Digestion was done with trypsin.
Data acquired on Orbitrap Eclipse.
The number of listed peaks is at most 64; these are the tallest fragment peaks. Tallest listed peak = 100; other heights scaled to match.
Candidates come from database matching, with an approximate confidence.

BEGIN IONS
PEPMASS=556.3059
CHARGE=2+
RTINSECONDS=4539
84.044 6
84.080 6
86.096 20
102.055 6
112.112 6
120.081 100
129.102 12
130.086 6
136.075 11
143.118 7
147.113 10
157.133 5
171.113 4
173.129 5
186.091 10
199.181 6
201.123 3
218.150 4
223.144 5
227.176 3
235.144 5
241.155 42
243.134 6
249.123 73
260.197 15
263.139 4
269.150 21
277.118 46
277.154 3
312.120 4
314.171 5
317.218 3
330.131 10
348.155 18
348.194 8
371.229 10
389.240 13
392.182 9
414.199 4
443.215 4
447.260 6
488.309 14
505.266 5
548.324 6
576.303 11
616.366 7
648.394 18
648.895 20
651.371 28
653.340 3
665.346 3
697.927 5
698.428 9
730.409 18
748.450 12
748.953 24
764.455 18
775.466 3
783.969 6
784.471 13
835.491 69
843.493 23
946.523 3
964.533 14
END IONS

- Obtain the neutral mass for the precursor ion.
  Evaluating 2 × (m/z − 1.00728) gives 1110.597 Da.

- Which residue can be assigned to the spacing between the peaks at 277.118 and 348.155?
  The gap equals 71.037 and corresponds to alanine (A), which has a residue mass of 71.037.

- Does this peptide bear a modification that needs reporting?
  None.

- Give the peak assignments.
  147.113: y1 +K | 260.197: y2 +L | 389.240: y3 +E | 488.309: y4 +V | 651.371: y5 +Y | 764.455: y6 +L | 835.491: y7 +A | 964.533: y8 +E | 277.118: b2 +FE | 348.155: b3 +A | 129.102: y1-H2O | 130.086: y1-NH3 | 371.229: y3-H2O | 946.523: y8-H2O | 249.123: a2 | 235.144: internal YV-CO | 243.134: internal EL | 263.139: internal YV | 277.154: internal LY | 314.171: internal EAL | 348.194: internal ALY | 392.182: internal YVE | 447.260: internal ALYV | 505.266: internal LYVE | 84.044: immonium E-H2O | 84.080: immonium K-NH3 | 86.096: immonium L/I | 102.055: immonium E | 120.081: immonium F | 136.075: immonium Y

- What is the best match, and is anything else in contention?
  FEALYVELK - 99%